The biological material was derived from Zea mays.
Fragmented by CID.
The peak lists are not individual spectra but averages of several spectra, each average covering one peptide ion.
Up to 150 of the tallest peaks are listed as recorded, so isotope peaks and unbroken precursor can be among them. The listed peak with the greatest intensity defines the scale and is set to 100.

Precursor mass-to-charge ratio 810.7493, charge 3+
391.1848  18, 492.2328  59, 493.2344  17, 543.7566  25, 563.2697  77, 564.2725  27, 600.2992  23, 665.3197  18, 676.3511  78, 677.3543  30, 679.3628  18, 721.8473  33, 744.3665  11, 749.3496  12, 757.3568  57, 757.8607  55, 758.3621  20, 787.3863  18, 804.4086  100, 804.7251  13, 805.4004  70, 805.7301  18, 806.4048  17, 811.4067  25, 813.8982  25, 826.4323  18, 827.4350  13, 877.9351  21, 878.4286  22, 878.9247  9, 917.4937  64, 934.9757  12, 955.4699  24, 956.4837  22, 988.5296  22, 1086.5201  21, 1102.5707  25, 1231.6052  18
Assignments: 391.1848 y3, 492.2328 y4, 493.2344 y4 M+1, 543.7566 b10++, 563.2697 y5, 564.2725 y5 M+1, 600.2992 b11++, 676.3511 y6, 677.3543 y6 M+1, 679.3628 b7, 721.8473 b13++, 757.3568 b14++, 757.8607 b14++ M+1, 758.3621 b14++ M+2, 787.3863 y7-NH3, 804.4086 y7, 804.7251 precursor-H2O+++, 805.4004 y7 M+1, 806.4048 y7 M+2, 813.8982 b15++, 826.4323 b8, 827.4350 b8 M+1, 877.9351 b16++, 878.4286 b16++ M+1, 878.9247 b16++ M+2, 917.4937 y8, 955.4699 b9, 956.4837 b9 M+1, 988.5296 y9, 1086.5201 b10, 1102.5707 y10, 1231.6052 y11
Sequence: KPEGPAVFEMLENALQLATSER
P(correct): 0.99
Competing matches: none in contention
Chemical formula: C106H172N28O35S
Monoisotopic mass: 2429.2261 Da
Bonds covered: 13 of 21